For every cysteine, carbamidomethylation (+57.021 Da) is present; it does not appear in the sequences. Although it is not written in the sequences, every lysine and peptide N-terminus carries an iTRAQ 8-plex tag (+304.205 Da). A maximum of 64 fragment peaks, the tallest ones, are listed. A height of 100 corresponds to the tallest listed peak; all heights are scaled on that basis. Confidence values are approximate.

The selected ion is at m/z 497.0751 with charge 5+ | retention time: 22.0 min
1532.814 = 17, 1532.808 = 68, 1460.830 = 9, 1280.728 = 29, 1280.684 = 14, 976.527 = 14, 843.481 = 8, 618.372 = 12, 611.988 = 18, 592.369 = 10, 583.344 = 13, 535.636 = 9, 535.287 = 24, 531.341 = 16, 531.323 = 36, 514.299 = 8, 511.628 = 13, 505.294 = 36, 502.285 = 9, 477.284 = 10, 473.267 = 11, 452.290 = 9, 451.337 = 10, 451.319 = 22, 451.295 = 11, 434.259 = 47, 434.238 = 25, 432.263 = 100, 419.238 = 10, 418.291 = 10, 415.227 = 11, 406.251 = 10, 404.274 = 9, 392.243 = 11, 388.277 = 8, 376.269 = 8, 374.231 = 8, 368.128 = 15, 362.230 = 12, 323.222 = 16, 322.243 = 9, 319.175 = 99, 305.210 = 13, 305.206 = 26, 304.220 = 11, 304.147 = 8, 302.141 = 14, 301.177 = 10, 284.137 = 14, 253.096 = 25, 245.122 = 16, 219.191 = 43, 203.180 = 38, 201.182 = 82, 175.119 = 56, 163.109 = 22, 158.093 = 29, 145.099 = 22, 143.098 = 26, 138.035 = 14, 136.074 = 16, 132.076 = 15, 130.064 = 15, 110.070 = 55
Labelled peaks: imm(H) 110.07 | y1-NH3 158.09 | y1 175.12 | y2-NH3 245.12 | y3-NH3 302.14 | whole tag 305.21 | y3 319.18 | y4-NH3 415.23 | y4 432.26 | b1 434.26 | b7³⁺ 473.27 | b2 505.29 | y5-NH3 514.30 | y5 531.32 | b9³⁺ 535.29 | b5²⁺ 583.34 | b3 618.37 | b6 1280.73 | b8 1532.81
Hits:
* EALKDDHDAFTVVIGSR (prob. 0.99)
Mods: only the fixed ones | Monoisotopic mass: 2480.3485 Da | Precursor error: -3.8 ppm | Intensity explained: 44% | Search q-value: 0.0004 | Neutral mass: 2480.339 Da

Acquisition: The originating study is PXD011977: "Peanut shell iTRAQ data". Sample origin: Arachis hypogaea. Recorded for this sample: run type: fraction series; material: shell; extract: high-pH reversed-phase peptide fraction; itraq channels: mixed treatment conditions. The protease used was trypsin. Measured on TripleTOF 5600.